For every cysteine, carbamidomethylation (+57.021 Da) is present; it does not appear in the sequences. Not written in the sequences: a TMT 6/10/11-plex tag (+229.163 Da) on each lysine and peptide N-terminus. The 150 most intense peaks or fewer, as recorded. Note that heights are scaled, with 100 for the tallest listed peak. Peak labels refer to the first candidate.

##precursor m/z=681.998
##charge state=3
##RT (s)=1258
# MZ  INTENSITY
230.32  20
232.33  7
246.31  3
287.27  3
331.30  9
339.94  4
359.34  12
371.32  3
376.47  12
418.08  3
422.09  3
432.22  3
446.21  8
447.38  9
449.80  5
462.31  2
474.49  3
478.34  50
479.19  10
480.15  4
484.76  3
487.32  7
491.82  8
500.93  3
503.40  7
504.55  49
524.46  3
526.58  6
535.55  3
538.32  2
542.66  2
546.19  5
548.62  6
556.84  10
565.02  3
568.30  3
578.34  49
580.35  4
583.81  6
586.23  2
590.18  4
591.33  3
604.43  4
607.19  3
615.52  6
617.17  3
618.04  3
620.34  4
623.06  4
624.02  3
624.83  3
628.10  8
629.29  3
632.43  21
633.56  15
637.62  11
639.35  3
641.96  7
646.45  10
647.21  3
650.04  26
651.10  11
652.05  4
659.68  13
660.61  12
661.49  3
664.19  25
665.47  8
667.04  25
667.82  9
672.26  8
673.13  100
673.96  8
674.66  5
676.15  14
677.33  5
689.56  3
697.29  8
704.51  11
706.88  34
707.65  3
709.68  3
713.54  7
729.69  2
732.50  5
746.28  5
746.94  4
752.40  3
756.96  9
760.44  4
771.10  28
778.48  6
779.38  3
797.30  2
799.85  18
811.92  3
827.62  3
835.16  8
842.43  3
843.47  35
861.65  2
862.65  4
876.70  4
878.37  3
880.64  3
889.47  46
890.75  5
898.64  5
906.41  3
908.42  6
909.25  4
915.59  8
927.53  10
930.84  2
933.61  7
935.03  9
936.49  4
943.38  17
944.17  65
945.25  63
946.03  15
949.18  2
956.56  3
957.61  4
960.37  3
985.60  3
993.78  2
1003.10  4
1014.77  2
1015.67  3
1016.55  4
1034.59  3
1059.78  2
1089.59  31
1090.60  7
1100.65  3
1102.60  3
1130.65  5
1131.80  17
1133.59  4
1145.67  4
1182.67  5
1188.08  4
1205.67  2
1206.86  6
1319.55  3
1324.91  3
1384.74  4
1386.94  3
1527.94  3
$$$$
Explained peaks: 376.47 y(1)+ +K, 447.38 y(2)+ +A, 504.55 y(3)+ +G, 827.62 y(6)+ +TAE(na), 898.64 y(7)+ +A, 478.34 y(8)++ +G, 578.34 y(10)++ +AE, 706.88 y(13)++ +GAE, 843.47 y(16)++ +SGE, 359.34 b(1)+ +E, 446.21 b(2)+ +S, 503.40 b(3)+ +G, 632.43 b(4)+ +E, 760.44 b(6)+ +GA, 889.47 b(7)+ +E, 1089.59 b(9)+ +AE, 771.10 b(14)++, 835.16 b(16)++ +GA, 331.30 a(1)+, 676.15 precursor-H2O+++, 1090.60 b(9)+ M+1
Candidates:
1. ESGEGAEAEGATAEGAK with a sodium ion in place of a proton (+21.982 Da) (unlocalised) | very likely, 90%
From protein: Myristoylated alanine-rich C-kinase substrate (Marcks, P26645)
Position in protein: 170-186
Protein's organism: Mus musculus

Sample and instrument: The sample was taken from Mus musculus. Recorded for this sample: strain: Diversity Outbred; material: heart; mixed in run: 10 mice of ages 6, 12 and 18 months, both sexes. Digestion enzyme: trypsin. Tandem mass spectra were obtained on Orbitrap Fusion by means of CID fragmentation. Expect fragment mass errors of up to 0.5 m/z.